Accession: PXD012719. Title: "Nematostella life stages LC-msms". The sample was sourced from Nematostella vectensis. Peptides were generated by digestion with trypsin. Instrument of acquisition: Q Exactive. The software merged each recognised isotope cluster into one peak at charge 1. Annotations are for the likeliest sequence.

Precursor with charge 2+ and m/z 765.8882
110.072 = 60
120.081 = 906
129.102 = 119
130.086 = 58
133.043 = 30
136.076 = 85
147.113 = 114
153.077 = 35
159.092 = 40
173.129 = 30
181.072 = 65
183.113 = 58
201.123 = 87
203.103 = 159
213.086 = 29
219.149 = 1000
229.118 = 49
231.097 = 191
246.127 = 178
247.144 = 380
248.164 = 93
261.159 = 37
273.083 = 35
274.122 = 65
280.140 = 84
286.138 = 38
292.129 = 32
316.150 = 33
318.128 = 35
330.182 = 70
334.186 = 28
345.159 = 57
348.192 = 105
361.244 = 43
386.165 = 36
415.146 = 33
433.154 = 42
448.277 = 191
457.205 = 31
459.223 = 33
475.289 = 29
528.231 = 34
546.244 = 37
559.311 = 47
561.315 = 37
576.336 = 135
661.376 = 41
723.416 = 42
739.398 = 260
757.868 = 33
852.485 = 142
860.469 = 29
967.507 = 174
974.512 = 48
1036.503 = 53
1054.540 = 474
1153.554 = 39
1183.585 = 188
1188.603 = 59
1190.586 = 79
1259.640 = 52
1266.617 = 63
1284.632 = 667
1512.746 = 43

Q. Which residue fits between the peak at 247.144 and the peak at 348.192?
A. The interval measures 101.048 and matches threonine (T), residue mass 101.048.

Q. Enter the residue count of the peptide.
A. Number of residues: 13.

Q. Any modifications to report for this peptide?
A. Nope.

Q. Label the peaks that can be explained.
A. {"120.081": "imm(F)", "129.102": "y1-H2O", "130.086": "y1-NH3", "136.076": "imm(Y)", "147.113": "y1", "173.129": "int VT-CO", "183.113": "int VT-H2O", "201.123": "int VT", "203.103": "int TE-CO", "213.086": "int TE-H2O", "219.149": "a2", "229.118": "int DL", "231.097": "int TE", "247.144": "b2", "248.164": "y2", "292.129": "int YQ", "316.150": "int SDL", "318.128": "int TES", "330.182": "b3-H2O", "348.192": "b3", "361.244": "y3", "433.154": "int TESD", "448.277": "y4", "459.223": "b4-H2O", "559.311": "y5-NH3", "576.336": "y5", "739.398": "y6", "852.485": "y7", "967.507": "y8", "1054.540": "y9", "1183.585": "y10", "1266.617": "y11-H2O", "1284.632": "y11"}

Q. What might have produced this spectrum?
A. FVTESDLYQSLTK [99%]

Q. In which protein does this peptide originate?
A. EF-hand domain-containing protein (NEMVEDRAFT_v1g153193, A8DV03), residues 351 to 363.

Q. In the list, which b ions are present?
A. b2 and b3.

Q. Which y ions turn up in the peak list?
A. y1, y2, y3, y4, y5, y6, y7, y8, y9, y10 and y11.

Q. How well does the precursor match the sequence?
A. Computed m/z 765.8879, giving +0.3 ppm error.